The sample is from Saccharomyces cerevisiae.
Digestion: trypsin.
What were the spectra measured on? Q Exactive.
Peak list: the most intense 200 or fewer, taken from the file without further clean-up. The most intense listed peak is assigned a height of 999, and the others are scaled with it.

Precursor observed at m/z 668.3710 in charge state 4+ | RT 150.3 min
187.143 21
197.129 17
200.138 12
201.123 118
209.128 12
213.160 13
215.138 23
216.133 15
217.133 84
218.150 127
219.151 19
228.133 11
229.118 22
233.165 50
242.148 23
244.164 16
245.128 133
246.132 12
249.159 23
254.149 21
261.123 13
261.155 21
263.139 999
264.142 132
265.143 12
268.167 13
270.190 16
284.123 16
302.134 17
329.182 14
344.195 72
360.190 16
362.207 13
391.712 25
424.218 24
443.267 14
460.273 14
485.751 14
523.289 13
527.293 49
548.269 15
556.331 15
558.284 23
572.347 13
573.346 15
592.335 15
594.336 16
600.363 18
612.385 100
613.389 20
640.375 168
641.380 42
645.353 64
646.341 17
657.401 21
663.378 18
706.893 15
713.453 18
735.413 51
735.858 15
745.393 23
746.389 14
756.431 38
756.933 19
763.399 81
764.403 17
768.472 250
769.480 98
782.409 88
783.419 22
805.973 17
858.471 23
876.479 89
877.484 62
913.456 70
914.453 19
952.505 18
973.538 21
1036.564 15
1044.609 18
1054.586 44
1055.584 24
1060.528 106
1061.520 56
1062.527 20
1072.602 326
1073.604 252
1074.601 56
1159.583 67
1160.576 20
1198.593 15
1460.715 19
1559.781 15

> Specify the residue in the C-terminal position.
Lysine [K].

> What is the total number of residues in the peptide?
The peptide is 23 residues long.

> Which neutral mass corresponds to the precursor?
Taking the proton mass 1.00728 off the m/z and then multiplying by 4 gives 2669.455 Da.

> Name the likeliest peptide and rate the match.
LREQLKPFVVDSVVFMHNAIEAK
Reliability: probable, 90%
Close rivals: nothing close

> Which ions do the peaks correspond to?
y(2)-H2O 200.138
y(2)-NH3 201.123
PF-CO internal 217.133
y(2) 218.150
y(2)+i 219.151
QL internal 242.148
PF internal 245.128
PF internal+i 246.132
b(2) 270.190
VDS-H2O internal 284.123
VDS internal 302.134
y(3)-H2O 329.182
PFV internal 344.195
y(7)(2+) 391.712
PFVV internal 443.267
y(4) 460.273
b(4) 527.293
b(9)(2+) 556.331
a(5) 612.385
a(5)+i 613.389
b(5) 640.375
b(5)+i 641.380
y(6) 645.353
b(11)(2+) 663.378
b(12)(2+) 706.893
b(13)(2+) 756.431
b(13)(2+)+i 756.933
b(6) 768.472
b(6)+i 769.480
y(7) 782.409
y(7)+i 783.419
b(14)(2+) 805.973
y(8) 913.456
y(8)+i 914.453
y(9) 1060.528
y(19)(2+) 1072.602
y(10) 1159.583
y(10)+i 1160.576
y(13) 1460.715
y(14) 1559.781